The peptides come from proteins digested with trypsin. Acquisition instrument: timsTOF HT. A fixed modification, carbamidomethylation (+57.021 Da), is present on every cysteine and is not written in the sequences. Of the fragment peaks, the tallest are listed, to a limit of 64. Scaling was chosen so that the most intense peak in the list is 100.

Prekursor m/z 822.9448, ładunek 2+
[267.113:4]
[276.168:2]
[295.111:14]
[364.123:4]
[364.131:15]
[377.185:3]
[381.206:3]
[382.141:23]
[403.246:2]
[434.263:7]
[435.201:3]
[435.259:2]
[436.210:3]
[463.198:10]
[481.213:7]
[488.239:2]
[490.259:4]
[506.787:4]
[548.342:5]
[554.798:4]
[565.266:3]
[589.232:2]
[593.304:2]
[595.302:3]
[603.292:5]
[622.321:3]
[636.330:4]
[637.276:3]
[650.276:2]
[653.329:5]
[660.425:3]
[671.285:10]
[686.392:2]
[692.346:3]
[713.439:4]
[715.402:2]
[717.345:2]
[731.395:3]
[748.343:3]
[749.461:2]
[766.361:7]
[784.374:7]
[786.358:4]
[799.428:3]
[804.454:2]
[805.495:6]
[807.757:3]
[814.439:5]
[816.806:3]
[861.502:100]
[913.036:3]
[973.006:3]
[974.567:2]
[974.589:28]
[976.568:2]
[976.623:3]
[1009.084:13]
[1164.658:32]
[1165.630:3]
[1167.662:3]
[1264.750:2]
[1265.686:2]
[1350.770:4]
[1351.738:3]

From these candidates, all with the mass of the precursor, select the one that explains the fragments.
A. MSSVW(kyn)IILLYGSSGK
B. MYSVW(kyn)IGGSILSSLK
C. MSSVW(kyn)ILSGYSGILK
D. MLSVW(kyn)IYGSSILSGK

MYSVW(kyn)IGGSILSSLK, listed as B.

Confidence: fairly confident
Marked peaks:
861.502  y9
1164.658  y11
974.589  y10
382.141  b3
364.131  b3-H2O
295.111  b2
671.285  b5
463.198  b4-H2O
784.374  b6
481.213  b4
434.263  y4
766.361  b6-H2O
814.439  precursor-NH3²⁺
267.113  a2
1350.770  y13
660.425  y6
377.185  int. SVW(kyn)